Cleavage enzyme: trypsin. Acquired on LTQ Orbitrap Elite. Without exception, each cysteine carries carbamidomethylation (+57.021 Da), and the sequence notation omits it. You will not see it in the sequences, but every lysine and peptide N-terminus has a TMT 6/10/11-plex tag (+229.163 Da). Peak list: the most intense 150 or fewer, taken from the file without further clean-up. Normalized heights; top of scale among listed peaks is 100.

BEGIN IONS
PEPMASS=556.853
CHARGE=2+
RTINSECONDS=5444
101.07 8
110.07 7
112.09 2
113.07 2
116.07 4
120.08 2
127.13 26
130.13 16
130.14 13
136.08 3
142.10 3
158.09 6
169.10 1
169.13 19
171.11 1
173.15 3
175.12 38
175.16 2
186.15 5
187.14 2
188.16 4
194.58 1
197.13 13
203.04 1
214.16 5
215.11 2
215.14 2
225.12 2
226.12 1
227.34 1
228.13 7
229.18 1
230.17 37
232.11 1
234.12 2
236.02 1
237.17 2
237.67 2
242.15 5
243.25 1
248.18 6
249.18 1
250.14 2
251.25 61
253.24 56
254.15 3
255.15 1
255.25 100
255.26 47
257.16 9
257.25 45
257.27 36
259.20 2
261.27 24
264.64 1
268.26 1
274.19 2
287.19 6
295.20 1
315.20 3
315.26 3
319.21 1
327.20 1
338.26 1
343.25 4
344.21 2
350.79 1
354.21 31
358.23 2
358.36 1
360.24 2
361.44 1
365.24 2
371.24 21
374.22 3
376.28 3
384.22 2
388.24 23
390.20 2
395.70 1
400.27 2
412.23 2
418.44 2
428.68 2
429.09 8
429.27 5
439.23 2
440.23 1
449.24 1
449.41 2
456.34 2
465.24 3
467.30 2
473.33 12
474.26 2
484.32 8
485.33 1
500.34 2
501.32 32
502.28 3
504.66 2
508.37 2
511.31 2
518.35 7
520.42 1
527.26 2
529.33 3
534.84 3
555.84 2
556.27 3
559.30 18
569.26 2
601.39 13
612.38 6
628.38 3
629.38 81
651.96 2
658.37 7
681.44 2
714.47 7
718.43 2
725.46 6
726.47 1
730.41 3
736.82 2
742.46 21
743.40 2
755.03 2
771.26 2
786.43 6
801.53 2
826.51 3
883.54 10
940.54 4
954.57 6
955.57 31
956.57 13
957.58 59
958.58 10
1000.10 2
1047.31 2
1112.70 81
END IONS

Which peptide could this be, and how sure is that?
GTIQIPVR 99%

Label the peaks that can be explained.
m/z 101.07: imm Q
m/z 112.09: imm R-NH3
m/z 127.13: reporter
m/z 130.13: reporter
m/z 130.14: reporter
m/z 158.09: y1-NH3
m/z 175.12: y1
m/z 230.17: cleaved tag
m/z 257.16: y2-NH3
m/z 259.20: a1
m/z 274.19: y2
m/z 287.19: b1
m/z 354.21: y3-NH3
m/z 360.24: a2
m/z 371.24: y3
m/z 388.24: b2
m/z 467.30: y4-NH3
m/z 473.33: a3
m/z 484.32: y4
m/z 485.33: y4 M+1
m/z 501.32: b3
m/z 601.39: a4
m/z 612.38: y5
m/z 629.38: b4
m/z 714.47: a5
m/z 725.46: y6
m/z 726.47: y6 M+1
m/z 742.46: b5
m/z 1112.70: parent